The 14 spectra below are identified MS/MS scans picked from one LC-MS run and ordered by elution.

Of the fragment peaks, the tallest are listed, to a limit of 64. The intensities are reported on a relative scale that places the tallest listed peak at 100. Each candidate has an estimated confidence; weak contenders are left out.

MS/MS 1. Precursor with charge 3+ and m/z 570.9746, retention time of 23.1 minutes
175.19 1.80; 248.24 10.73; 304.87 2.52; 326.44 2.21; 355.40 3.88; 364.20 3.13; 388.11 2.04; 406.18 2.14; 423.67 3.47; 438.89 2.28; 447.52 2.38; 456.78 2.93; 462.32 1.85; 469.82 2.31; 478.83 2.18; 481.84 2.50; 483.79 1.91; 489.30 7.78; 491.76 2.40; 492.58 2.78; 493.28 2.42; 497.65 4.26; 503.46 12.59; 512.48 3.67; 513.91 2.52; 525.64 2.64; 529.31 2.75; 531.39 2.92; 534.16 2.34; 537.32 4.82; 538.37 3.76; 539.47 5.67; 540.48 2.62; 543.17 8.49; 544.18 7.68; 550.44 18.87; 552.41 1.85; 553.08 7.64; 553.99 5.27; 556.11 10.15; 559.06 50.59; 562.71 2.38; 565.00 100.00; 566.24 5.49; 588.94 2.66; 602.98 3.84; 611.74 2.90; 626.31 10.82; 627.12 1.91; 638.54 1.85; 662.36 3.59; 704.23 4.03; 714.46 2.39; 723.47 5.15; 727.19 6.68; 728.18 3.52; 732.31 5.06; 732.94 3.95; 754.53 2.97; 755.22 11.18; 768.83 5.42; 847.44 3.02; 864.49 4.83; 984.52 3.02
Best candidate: [+229.1629]-TTTNTVHTHTVNR
Conf.: very strong
Theoretical neutral mass: 1709.9012 Da; Precursor error: +0.5 ppm; Share of listed intensity explained: 34%; Bond coverage: 6 of 12; Stretches of unproven order: T1-V6, V11-N12
Assignments: {"175.19": "y(1)", "364.20": "y(6)++", "489.30": "y(4)", "543.17": "b(8)++", "565.00": "parent-H2O+++", "626.31": "y(5)", "627.12": "y(5) M+1", "662.36": "b(10)++", "864.49": "y(7)", "984.52": "b(7)"}

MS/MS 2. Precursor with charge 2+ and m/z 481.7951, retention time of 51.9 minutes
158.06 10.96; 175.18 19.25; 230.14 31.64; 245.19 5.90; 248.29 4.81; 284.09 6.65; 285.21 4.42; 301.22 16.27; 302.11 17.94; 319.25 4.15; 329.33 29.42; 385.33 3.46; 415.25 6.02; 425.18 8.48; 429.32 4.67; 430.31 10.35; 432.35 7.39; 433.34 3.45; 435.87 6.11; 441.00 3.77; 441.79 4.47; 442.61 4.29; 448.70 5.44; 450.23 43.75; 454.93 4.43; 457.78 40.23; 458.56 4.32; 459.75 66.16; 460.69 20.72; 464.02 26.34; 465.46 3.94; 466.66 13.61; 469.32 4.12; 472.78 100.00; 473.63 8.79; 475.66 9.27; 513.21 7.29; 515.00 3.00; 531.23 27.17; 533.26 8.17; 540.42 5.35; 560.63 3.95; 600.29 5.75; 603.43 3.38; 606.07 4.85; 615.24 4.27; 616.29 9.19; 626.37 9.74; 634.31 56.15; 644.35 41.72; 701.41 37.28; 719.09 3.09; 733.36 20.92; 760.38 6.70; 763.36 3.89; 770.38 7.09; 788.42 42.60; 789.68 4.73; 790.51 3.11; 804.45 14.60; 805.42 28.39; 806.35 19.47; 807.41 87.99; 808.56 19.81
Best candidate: [+229.1629]-VTTLGSR
Conf.: very strong
Theoretical neutral mass: 961.5759 Da; Precursor error: -0.3 ppm; Share of listed intensity explained: 45%; Bond coverage: 6 of 6; Stretches of unproven order: none
Assignments: {"158.06": "y(1)-NH3", "175.18": "y(1)", "245.19": "y(2)-NH3", "301.22": "a(1)", "302.11": "y(3)-NH3", "319.25": "y(3)", "329.33": "b(1)", "415.25": "y(4)-NH3", "430.31": "b(2)", "432.35": "y(4)", "472.78": "parent-H2O++", "513.21": "b(3)-H2O", "531.23": "b(3)", "533.26": "y(5)", "616.29": "y(6)-H2O", "626.37": "b(4)-H2O", "634.31": "y(6)", "644.35": "b(4)", "701.41": "b(5)", "770.38": "b(6)-H2O", "788.42": "b(6)"}

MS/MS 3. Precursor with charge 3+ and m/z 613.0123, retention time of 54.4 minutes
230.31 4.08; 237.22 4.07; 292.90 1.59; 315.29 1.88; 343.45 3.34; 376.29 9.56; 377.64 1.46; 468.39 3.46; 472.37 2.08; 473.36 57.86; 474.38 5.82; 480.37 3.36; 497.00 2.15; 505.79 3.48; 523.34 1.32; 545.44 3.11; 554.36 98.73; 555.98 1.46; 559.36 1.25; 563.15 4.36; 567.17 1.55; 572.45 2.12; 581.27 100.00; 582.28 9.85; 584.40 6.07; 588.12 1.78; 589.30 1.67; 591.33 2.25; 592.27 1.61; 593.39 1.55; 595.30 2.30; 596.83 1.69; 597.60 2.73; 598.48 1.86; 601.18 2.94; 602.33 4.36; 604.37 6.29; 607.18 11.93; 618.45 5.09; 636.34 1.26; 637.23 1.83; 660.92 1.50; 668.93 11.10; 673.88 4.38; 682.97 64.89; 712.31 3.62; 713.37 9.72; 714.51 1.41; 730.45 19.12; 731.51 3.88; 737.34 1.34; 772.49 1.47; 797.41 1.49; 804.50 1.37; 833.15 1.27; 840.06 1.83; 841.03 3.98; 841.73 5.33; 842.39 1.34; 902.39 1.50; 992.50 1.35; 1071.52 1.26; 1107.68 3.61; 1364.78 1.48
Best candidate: [+229.1629]-RVVSTYGDQEPK[+229.1629]
Conf.: very strong
Theoretical neutral mass: 1836.0147 Da; Precursor error: +0.2 ppm; Share of listed intensity explained: 56%; Bond coverage: 5 of 11; Stretches of unproven order: R1-G7
Assignments: {"237.22": "y(2)++", "376.29": "y(1)", "473.36": "y(2)", "474.38": "y(2) M+1", "497.00": "b(7)++", "545.44": "b(8)-H2O++", "554.36": "b(8)++", "602.33": "y(3)", "607.18": "parent-H2O+++", "673.88": "b(10)-H2O++", "682.97": "b(10)++", "713.37": "y(4)-NH3", "714.51": "y(4)-NH3 M+1", "730.45": "y(4)", "1107.68": "b(8)"}

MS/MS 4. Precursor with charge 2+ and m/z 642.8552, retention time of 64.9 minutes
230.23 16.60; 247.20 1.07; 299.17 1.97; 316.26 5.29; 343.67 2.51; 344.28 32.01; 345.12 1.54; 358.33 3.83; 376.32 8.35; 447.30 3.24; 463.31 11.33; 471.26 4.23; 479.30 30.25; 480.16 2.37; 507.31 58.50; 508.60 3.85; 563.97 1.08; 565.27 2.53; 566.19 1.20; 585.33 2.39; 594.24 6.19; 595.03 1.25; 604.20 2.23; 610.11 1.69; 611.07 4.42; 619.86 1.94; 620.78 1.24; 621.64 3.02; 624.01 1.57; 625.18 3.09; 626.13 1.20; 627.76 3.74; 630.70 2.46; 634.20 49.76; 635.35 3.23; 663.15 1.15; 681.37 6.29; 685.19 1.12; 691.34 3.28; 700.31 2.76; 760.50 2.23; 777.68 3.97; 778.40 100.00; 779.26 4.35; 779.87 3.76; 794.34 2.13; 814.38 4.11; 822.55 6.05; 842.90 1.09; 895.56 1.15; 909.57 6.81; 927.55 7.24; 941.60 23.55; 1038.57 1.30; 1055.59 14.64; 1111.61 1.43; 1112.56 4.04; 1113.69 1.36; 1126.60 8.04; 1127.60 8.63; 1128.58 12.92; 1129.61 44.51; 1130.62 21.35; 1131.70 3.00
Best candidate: [+229.1629]-NYPSMSK[+229.1629]
Conf.: very strong
Theoretical neutral mass: 1283.6950 Da; Precursor error: +0.7 ppm; Share of listed intensity explained: 62%; Bond coverage: 6 of 6; Stretches of unproven order: none
Assignments: {"316.26": "a(1)", "344.28": "b(1)", "358.33": "y(1)-H2O", "376.32": "y(1)", "463.31": "y(2)", "471.26": "y(6)++", "479.30": "a(2)", "507.31": "b(2)", "594.24": "y(3)", "604.20": "b(3)", "634.20": "parent-H2O++", "681.37": "y(4)", "691.34": "b(4)", "760.50": "y(5)-H2O", "778.40": "y(5)", "779.26": "y(5) M+1", "822.55": "b(5)", "909.57": "b(6)", "941.60": "y(6)"}

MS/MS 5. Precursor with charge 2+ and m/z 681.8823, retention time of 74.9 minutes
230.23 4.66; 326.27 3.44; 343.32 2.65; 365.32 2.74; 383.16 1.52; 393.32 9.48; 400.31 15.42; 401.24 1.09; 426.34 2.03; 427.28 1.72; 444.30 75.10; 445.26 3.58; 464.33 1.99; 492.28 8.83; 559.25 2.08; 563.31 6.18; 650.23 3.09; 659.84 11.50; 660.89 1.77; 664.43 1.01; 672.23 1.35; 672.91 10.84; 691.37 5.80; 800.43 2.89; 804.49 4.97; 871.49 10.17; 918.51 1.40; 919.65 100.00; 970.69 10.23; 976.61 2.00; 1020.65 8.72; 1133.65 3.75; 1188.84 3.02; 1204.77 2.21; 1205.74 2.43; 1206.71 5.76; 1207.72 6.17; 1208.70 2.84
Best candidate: [+229.1629]-YVAQLDTPAR
Conf.: very strong
Theoretical neutral mass: 1361.7506 Da; Precursor error: -0.4 ppm; Share of listed intensity explained: 80%; Bond coverage: 8 of 9; Stretches of unproven order: P8-A9
Assignments: {"326.27": "y(3)-NH3", "343.32": "y(3)", "365.32": "a(1)", "393.32": "b(1)", "426.34": "y(4)-H2O", "444.30": "y(4)", "445.26": "y(4) M+1", "464.33": "a(2)", "492.28": "b(2)", "559.25": "y(5)", "563.31": "b(3)", "672.91": "parent-H2O++", "691.37": "b(4)", "800.43": "y(7)", "804.49": "b(5)", "871.49": "y(8)", "919.65": "b(6)", "970.69": "y(9)", "1020.65": "b(7)", "1188.84": "b(9)"}

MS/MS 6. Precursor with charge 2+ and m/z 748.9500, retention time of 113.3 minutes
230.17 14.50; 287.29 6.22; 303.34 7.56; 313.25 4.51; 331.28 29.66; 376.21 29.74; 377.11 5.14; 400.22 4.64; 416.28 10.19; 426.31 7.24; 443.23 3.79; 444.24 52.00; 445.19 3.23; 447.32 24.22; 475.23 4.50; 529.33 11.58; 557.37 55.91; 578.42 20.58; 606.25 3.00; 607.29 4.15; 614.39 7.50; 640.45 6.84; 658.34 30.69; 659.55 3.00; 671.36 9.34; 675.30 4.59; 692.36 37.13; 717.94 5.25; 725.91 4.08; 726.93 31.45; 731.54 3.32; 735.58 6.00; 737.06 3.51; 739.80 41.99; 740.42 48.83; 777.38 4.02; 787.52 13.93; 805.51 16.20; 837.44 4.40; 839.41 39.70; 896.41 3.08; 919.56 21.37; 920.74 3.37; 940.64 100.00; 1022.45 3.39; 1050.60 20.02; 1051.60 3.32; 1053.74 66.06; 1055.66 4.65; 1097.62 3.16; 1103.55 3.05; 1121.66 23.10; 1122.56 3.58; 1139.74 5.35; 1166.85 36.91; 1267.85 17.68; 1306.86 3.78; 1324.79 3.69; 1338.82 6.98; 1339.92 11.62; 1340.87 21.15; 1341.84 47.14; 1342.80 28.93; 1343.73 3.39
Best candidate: [+229.1629]-TIITFNMAK[+229.1629]
Conf.: very strong
Theoretical neutral mass: 1495.8838 Da; Precursor error: +1.1 ppm; Share of listed intensity explained: 69%; Bond coverage: 8 of 8; Stretches of unproven order: none
Assignments: {"303.34": "a(1)", "331.28": "b(1)", "376.21": "y(1)", "377.11": "y(1) M+1", "416.28": "a(2)", "426.31": "b(2)-H2O", "444.24": "b(2)", "445.19": "b(2) M+1", "447.32": "y(2)", "529.33": "a(3)", "557.37": "b(3)", "578.42": "y(3)", "640.45": "b(4)-H2O", "658.34": "b(4)", "675.30": "y(4)-NH3", "692.36": "y(4)", "740.42": "parent-H2O++", "787.52": "b(5)-H2O", "805.51": "b(5)", "839.41": "y(5)", "919.56": "b(6)", "920.74": "b(6) M+1", "940.64": "y(6)", "1050.60": "b(7)", "1051.60": "b(7) M+1", "1053.74": "y(7)", "1103.55": "b(8)-H2O", "1121.66": "b(8)", "1122.56": "b(8) M+1", "1166.85": "y(8)"}

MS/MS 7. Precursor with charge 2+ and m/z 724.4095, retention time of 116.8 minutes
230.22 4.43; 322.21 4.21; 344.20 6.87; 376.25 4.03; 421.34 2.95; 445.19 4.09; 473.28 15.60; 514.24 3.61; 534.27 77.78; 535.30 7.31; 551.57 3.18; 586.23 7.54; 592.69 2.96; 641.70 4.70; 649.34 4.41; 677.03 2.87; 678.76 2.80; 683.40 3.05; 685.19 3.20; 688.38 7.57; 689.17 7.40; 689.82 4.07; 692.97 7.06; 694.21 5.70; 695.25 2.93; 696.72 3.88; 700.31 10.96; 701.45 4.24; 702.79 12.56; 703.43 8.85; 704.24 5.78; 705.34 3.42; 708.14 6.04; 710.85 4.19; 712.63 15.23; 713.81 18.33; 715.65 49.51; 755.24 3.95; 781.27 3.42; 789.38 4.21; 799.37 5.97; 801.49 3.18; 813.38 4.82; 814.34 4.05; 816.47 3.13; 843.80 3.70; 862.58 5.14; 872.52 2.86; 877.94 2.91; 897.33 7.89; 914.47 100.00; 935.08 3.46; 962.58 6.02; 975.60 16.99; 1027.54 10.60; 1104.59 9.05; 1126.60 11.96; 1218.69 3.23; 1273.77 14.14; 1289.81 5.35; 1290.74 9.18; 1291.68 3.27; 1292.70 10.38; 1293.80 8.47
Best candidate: [+229.1629]-NELNVDLVFR
Conf.: very strong
Theoretical neutral mass: 1446.8034 Da; Precursor error: +0.7 ppm; Share of listed intensity explained: 61%; Bond coverage: 9 of 9; Stretches of unproven order: none
Assignments: {"322.21": "y(2)", "344.20": "b(1)", "421.34": "y(3)", "445.19": "a(2)", "473.28": "b(2)", "534.27": "y(4)", "535.30": "y(4) M+1", "586.23": "b(3)", "649.34": "y(5)", "683.40": "b(4)-NH3", "700.31": "b(4)", "701.45": "b(4) M+1", "715.65": "parent-H2O++", "799.37": "b(5)", "862.58": "y(7)", "914.47": "b(6)", "975.60": "y(8)", "1027.54": "b(7)", "1104.59": "y(9)", "1126.60": "b(8)", "1273.77": "b(9)"}

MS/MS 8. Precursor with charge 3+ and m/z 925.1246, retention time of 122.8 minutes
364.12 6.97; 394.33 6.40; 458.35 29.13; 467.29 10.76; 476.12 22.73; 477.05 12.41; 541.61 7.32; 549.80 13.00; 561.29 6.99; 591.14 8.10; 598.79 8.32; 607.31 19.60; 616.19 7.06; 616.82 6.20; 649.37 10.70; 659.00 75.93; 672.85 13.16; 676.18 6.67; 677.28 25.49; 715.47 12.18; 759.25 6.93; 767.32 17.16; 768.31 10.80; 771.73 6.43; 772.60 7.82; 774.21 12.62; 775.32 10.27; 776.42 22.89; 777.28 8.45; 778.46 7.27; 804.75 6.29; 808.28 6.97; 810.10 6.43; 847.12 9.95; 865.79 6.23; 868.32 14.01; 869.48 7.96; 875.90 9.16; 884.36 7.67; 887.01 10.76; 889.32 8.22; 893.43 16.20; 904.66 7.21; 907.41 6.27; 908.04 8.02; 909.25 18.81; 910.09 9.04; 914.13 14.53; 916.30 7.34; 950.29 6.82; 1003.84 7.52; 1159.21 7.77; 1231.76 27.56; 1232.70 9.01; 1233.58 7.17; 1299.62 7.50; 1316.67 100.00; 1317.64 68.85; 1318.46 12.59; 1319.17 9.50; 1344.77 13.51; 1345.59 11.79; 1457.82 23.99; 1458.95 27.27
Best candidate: [+229.1629]-DLPPDTTFDLIPMSSHSEEGVTR
Conf.: strong
Theoretical neutral mass: 2772.3479 Da; Precursor error: +1.5 ppm; Share of listed intensity explained: 50%; Bond coverage: 8 of 22; Stretches of unproven order: D1-L2, P3-D5, T7-D9, P12-S14, S15-E18, E19-R23
Assignments: {"458.35": "b(2)", "561.29": "y(5)", "659.00": "y(12)++", "715.47": "y(13)++", "767.32": "b(5)", "768.31": "b(5) M+1", "868.32": "b(6)", "869.48": "b(6) M+1", "887.01": "b(14)++", "1231.76": "b(9)", "1232.70": "b(9) M+1", "1299.62": "y(12)-NH3", "1316.67": "y(12)", "1317.64": "y(12) M+1", "1344.77": "b(10)", "1345.59": "b(10) M+1", "1457.82": "b(11)", "1458.95": "b(11) M+1"}

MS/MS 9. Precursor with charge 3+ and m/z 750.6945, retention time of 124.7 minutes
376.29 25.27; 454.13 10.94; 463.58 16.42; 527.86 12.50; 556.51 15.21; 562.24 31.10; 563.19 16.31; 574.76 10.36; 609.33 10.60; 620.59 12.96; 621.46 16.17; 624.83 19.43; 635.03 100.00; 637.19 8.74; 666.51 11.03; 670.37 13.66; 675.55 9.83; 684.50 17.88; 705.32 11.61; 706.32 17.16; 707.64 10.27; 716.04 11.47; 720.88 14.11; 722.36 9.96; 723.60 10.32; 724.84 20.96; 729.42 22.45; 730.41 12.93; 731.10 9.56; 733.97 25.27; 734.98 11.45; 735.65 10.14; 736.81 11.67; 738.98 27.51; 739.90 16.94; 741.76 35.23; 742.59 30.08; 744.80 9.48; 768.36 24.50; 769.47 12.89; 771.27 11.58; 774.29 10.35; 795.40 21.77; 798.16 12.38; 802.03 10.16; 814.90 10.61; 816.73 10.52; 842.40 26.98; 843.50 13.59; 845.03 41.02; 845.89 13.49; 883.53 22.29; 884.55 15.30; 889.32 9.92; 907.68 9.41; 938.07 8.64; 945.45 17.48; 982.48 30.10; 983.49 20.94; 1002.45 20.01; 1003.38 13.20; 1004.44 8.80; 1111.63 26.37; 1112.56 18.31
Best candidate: [+229.1629]-YSQYAC[+57.0215]HEVDFFLWR
Conf.: very strong
Theoretical neutral mass: 2249.0567 Da; Precursor error: +2.2 ppm; Share of listed intensity explained: 43%; Bond coverage: 9 of 14; Stretches of unproven order: Y1-Y4, F12-L13, W14-R15
Assignments: {"556.51": "y(8)++", "621.46": "y(4)", "624.83": "y(9)++", "635.03": "b(8)++", "684.50": "b(9)++", "705.32": "y(10)++", "741.76": "b(10)++", "768.36": "y(5)", "769.47": "y(5) M+1", "771.27": "b(4)", "842.40": "b(5)", "843.50": "b(5) M+1", "883.53": "y(6)", "884.55": "y(6) M+1", "945.45": "b(13)++", "982.48": "y(7)", "983.49": "y(7) M+1", "1002.45": "b(6)", "1003.38": "b(6) M+1", "1111.63": "y(8)", "1112.56": "y(8) M+1"}

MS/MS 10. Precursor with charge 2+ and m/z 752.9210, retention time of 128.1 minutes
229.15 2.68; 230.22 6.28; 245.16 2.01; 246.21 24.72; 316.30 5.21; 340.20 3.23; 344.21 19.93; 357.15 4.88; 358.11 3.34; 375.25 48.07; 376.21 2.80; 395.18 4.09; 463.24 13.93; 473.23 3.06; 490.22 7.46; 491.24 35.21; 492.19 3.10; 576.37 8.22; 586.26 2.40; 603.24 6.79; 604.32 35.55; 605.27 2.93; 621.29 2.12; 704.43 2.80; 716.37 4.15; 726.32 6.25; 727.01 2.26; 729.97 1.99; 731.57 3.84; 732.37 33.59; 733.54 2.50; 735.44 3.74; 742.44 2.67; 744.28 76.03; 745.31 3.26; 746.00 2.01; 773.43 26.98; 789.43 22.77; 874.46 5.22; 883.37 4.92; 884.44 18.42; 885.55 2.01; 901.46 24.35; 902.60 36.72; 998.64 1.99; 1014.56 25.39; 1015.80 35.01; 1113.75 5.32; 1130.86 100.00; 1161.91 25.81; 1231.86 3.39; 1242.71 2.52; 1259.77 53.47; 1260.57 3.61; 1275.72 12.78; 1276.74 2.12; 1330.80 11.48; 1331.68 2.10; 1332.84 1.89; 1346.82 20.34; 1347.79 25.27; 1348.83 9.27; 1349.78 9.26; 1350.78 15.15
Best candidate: [+229.1629]-NFIQGLIDEAR
Conf.: very strong
Theoretical neutral mass: 1503.8248 Da; Precursor error: +1.7 ppm; Share of listed intensity explained: 79%; Bond coverage: 10 of 10; Stretches of unproven order: none
Assignments: {"229.15": "y(2)-NH3", "246.21": "y(2)", "316.30": "a(1)", "344.21": "b(1)", "357.15": "y(3)-H2O", "375.25": "y(3)", "376.21": "y(3) M+1", "463.24": "a(2)", "490.22": "y(4)", "491.24": "b(2)", "492.19": "b(2) M+1", "576.37": "a(3)", "603.24": "y(5)", "604.32": "b(3)", "605.27": "b(3) M+1", "704.43": "a(4)", "716.37": "y(6)", "732.37": "b(4)", "733.54": "b(4) M+1", "744.28": "parent-H2O++", "773.43": "y(7)", "789.43": "b(5)", "884.44": "y(8)-NH3", "901.46": "y(8)", "902.60": "b(6)", "998.64": "b(7)-NH3", "1014.56": "y(9)", "1015.80": "b(7)", "1113.75": "b(8)-NH3", "1130.86": "b(8)", "1242.71": "b(9)-NH3", "1259.77": "b(9)", "1260.57": "b(9) M+1", "1330.80": "b(10)", "1331.68": "b(10) M+1"}

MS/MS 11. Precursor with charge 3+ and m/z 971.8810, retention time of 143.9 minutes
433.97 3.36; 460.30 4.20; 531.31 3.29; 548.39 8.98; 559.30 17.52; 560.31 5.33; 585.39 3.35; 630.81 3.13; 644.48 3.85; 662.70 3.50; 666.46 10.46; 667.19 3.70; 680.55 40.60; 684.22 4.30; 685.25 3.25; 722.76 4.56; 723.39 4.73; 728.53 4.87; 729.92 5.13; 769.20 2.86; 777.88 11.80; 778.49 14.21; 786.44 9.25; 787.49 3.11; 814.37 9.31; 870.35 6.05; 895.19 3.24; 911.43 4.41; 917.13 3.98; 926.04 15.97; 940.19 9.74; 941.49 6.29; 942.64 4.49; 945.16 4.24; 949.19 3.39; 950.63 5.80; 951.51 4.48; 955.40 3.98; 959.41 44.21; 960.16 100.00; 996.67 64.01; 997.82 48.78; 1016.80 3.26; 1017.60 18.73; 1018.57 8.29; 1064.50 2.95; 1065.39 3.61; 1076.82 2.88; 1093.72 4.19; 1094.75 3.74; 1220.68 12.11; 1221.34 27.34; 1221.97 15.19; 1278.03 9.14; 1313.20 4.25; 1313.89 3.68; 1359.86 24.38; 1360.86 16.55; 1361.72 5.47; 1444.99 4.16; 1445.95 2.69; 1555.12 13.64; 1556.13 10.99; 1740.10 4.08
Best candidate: [+229.1629]-LVAATTPLPPPPAVPGSTPEPTLAFSR
Conf.: strong
Theoretical neutral mass: 2912.6214 Da; Precursor error: -0.1 ppm; Share of listed intensity explained: 43%; Bond coverage: 7 of 26; Stretches of unproven order: L1-T6, P7-L8, P12-A13, P15-T18, P19-R27
Assignments: {"680.55": "y(13)++", "728.53": "b(13)++", "729.92": "y(14)++", "769.20": "b(14)-H2O++", "777.88": "b(14)++", "786.44": "b(6)", "787.49": "b(6) M+1", "814.37": "y(16)++", "940.19": "b(18)-H2O++", "949.19": "b(18)++", "950.63": "y(19)-H2O++", "959.41": "y(19)++", "996.67": "b(8)", "1017.60": "y(9)", "1018.57": "y(9) M+1", "1064.50": "y(21)++", "1093.72": "b(9)", "1359.86": "y(13)", "1360.86": "y(13) M+1", "1555.12": "b(14)", "1556.13": "b(14) M+1"}

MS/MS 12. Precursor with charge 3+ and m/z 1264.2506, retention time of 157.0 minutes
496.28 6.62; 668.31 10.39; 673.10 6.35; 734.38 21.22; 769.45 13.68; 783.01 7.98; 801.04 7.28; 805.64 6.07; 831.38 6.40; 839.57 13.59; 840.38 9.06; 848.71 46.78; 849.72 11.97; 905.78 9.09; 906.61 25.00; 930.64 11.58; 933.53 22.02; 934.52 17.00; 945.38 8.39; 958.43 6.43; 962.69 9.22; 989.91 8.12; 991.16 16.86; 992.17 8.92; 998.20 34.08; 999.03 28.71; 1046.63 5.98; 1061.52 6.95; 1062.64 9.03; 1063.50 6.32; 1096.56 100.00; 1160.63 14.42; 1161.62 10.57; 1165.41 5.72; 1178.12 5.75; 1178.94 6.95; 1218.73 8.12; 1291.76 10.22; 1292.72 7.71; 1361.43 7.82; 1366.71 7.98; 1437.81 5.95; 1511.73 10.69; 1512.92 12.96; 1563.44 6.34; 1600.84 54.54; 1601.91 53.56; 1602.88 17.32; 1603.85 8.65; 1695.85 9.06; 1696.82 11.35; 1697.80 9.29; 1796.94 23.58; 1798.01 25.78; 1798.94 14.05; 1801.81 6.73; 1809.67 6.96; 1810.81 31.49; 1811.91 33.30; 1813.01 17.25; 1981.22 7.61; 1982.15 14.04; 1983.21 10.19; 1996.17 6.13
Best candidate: [+229.1629]-EFVEAQGANM[+15.9949]DYPVAIDPSGYMNTNYFQAFR
Conf.: very strong
Theoretical neutral mass: 3789.7282 Da; Precursor error: +0.5 ppm; Share of listed intensity explained: 52%; Bond coverage: 16 of 30; Stretches of unproven order: E1-E4, G7-A8, N9-Y12, P13-V14, P18-S19, G20-Y21, F27-R31
Assignments: {"668.31": "y(5)", "734.38": "b(4)", "801.04": "b(12)++", "805.64": "b(5)", "831.38": "y(6)", "848.71": "y(14)++", "905.78": "y(15)++", "933.53": "b(6)", "945.38": "y(7)", "962.69": "y(16)++", "991.16": "b(16)++", "998.20": "y(17)++", "1046.63": "y(8)", "1061.52": "b(8)", "1160.63": "y(9)", "1161.62": "y(9) M+1", "1291.76": "y(10)", "1292.72": "y(10) M+1", "1511.73": "y(12)", "1600.84": "b(12)", "1601.91": "b(12) M+1", "1695.85": "y(14)", "1696.82": "y(14) M+1", "1796.94": "b(14)", "1798.01": "b(14) M+1", "1810.81": "y(15)", "1811.91": "y(15) M+1"}

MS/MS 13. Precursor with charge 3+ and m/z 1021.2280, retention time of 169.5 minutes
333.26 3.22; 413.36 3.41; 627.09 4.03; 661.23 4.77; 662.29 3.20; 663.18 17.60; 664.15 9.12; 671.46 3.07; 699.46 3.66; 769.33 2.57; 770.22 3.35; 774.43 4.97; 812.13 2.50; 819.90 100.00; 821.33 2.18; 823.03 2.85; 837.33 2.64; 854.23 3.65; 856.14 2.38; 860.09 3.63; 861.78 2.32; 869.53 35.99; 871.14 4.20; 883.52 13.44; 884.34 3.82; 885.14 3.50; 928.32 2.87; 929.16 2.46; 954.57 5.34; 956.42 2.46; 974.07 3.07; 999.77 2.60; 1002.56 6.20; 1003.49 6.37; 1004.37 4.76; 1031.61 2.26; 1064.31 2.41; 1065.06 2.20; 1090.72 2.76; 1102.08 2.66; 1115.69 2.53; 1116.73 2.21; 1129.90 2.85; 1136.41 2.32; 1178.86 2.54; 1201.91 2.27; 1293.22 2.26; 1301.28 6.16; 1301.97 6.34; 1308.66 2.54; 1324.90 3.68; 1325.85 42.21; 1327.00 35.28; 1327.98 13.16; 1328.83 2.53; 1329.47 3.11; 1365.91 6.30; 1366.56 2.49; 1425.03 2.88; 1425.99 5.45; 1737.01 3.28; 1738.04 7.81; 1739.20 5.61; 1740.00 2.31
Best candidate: [+229.1629]-AAALAAANPMNVGGQAVPLLDLIQAESAR
Conf.: strong
Theoretical neutral mass: 3060.6593 Da; Precursor error: +0.9 ppm; Share of listed intensity explained: 57%; Bond coverage: 9 of 28; Stretches of unproven order: A1-N8, P9-V12, G13-A16, P18-L19, D21-L22, Q24-E26, S27-R29
Assignments: {"333.26": "y(3)", "661.23": "y(6)", "663.18": "b(12)++ or y(12)++", "774.43": "y(7)", "819.90": "b(16)++", "883.52": "b(8)", "884.34": "b(8) M+1", "974.07": "b(19)++", "1002.56": "y(9)", "1115.69": "y(10)", "1116.73": "y(10) M+1", "1324.90": "b(12)", "1325.85": "y(12)", "1327.00": "y(12) M+1", "1425.03": "y(13)", "1737.01": "b(17)", "1738.04": "y(17)", "1739.20": "y(17) M+1"}

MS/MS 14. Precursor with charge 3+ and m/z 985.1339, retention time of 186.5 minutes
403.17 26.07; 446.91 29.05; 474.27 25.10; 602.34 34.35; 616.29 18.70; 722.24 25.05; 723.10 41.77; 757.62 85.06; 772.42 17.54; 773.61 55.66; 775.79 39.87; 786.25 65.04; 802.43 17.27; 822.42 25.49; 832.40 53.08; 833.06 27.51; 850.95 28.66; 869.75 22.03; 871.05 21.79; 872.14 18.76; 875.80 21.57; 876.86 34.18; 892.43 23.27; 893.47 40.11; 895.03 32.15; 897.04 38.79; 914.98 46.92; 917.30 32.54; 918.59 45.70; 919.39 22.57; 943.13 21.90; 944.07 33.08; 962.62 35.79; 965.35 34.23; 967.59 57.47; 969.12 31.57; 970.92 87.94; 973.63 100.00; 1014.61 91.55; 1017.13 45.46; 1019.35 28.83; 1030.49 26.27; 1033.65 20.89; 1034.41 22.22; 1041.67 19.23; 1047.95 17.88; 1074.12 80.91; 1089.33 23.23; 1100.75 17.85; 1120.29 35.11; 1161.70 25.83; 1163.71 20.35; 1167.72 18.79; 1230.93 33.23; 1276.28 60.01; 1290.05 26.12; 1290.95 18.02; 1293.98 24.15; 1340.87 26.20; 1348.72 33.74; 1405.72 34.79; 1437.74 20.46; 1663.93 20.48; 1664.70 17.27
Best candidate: [+229.1629]-LMGSEEDSEDDLLEMLDSLQAEVR
Conf.: strong
Theoretical neutral mass: 2952.3783 Da; Precursor error: +0.5 ppm; Share of listed intensity explained: 25%; Bond coverage: 11 of 23; Stretches of unproven order: L1-D11, Q20-A21, V23-R24
Assignments: {"403.17": "y(3)", "474.27": "y(4) or b(2)", "602.34": "y(5)", "775.79": "b(12)++", "802.43": "y(7)", "832.40": "b(13)++", "897.04": "b(14)++", "917.30": "y(8)", "962.62": "b(15)++", "1019.35": "b(16)++", "1030.49": "y(9)", "1120.29": "b(18)++", "1161.70": "y(10)", "1167.72": "b(19)-H2O++", "1276.28": "b(21)++", "1340.87": "b(22)++", "1437.74": "b(11)", "1663.93": "b(13)"}

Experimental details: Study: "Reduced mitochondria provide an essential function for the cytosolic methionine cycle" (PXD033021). Sample organism: Paratrimastix pyriformis. Experimental condition: material: cells; tmt channels: differential centrifugation subcellular fractions (LOPIT). Proteolysis: trypsin. MS/MS on Orbitrap Fusion, fragmentation by CID. Fragments were measured at unit resolution, so match them within 0.5 m/z.